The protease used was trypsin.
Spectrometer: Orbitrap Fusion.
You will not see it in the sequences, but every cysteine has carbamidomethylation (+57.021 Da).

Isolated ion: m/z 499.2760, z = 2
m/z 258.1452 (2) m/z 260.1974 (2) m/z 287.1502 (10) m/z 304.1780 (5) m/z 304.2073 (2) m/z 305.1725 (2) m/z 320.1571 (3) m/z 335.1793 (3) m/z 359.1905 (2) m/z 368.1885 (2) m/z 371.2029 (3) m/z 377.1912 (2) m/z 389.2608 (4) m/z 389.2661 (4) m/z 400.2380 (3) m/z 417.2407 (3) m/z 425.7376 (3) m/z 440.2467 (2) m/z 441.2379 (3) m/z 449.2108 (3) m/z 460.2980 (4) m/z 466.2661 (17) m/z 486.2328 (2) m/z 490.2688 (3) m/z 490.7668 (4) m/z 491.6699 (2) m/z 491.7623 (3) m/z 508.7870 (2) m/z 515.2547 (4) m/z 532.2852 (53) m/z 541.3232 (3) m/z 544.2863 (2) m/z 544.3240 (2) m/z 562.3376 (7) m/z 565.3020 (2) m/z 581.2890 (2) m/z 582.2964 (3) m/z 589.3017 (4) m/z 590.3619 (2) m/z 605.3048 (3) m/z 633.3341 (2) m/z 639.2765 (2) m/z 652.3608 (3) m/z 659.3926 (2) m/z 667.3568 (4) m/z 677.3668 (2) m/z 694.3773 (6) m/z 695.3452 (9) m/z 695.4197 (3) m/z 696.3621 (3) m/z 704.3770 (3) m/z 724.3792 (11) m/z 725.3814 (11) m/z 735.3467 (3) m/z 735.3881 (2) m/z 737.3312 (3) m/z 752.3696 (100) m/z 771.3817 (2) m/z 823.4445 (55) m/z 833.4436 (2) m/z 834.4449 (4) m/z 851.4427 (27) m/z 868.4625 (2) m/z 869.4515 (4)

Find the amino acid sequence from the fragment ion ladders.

The neutral mass is 996.537 Da for the 2+ precursor at m/z 499.2760.

The y series goes from the C-terminus, and its starting value is water plus a proton (19.018):
y 466.2661: +447.2483 = a gap of unknown composition
y 581.2890: +115.0229 = D
y 694.3773: +113.0883 = L/I
Subtract the last y ion from the whole peptide (MH+): 303.17 = perhaps F + R (order unknown)

We read the b series from the N-terminus, starting from a proton (1.007):
b2 304.1780: +303.1707 = perhaps F + R (order unknown)
b4 532.2852: +228.1072 = perhaps D + L/I, or E + V, or M + P (order unknown)
b5 695.3452: +163.0600 = Y
b6 752.3696: +57.0244 = G
b7 851.4427: +99.0731 = V
Interval from the last b ion to the full peptide (MH+ less H2O): 128.09 = K

So far the sequence reads [303.1707 Da]LDYGVK, with masses in place of the unread parts. Leu and Ile weigh the same, so both are written L.

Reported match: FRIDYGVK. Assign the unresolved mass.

FR accounts for the 303.1707 gap (calc. 303.170).
Its calculated mass is 996.539 Da, and the precursor gives 996.537.

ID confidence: secure
Assignments: 287.1502 = b2-NH3; 304.1780 = b2; 320.1571 = internal YGV; 389.2661 = a3; 400.2380 = b3-NH3; 425.7376 = y7^2; 466.2661 = y4; 490.2688 = parent-H2O^2; 490.7668 = parent-NH3^2; 515.2547 = b4-NH3; 532.2852 = b4; 581.2890 = y5; 667.3568 = a5; 694.3773 = y6; 695.3452 = b5; 724.3792 = a6; 735.3467 = b6-NH3; 752.3696 = b6; 823.4445 = a7; 833.4436 = b7-H2O; 851.4427 = b7